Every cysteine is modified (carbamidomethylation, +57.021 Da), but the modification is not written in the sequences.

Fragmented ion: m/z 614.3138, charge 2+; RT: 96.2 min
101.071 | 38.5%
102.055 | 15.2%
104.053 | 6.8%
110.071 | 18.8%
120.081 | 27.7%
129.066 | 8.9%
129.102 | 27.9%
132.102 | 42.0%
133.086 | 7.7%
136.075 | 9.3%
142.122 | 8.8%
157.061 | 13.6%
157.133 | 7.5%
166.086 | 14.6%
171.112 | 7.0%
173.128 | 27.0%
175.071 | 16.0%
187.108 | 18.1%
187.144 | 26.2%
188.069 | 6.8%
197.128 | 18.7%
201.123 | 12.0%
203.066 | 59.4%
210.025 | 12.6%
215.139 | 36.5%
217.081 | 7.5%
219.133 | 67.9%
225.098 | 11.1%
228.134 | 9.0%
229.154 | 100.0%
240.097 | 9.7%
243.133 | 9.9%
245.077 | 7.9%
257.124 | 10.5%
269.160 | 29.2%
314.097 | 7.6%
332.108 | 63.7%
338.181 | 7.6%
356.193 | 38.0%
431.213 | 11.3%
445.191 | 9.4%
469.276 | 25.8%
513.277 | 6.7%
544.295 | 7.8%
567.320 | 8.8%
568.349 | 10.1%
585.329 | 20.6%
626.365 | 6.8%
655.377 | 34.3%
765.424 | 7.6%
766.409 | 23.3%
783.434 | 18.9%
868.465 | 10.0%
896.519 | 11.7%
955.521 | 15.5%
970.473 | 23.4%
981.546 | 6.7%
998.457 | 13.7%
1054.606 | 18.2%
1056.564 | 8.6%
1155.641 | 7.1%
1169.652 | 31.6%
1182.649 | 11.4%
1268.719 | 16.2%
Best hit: SDELQSVISHL
Estimated probability: 0.99
PTMs: none | Chemical formula: C52H86N14O20 | Calculated mass: 1226.6143 Da | Precursor error: -1.0 ppm | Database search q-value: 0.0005 | Species: Homo sapiens | Precursor neutral mass: 1226.613 Da | Order not shown by the fragments: S1-D2
Labelled peaks:
mz,ion
101.071,immonium Q
102.055,immonium E
110.071,immonium H
132.102,y_1
175.071,a_2
203.066,b_2
269.160,y_2
314.097,b_3-H2O
332.108,b_3
338.181,y_3-H2O
356.193,y_3
445.191,b_4
469.276,y_4
568.349,y_5
655.377,y_6
765.424,y_7-H2O
766.409,y_7-NH3
783.434,y_7
896.519,y_8

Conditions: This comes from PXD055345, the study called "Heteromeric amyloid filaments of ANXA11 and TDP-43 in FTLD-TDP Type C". Organism(s): Homo sapiens. Sample conditions: material: prefrontal cortex, sarkosyl-insoluble filament extract; clinical group: FTLD-TDP type C; extract: sarkosyl-insoluble, chymotrypsin digest; fraction: 2. The digestion used chymotrypsin. Recorded with HCD fragmentation (instrument: Q Exactive Plus).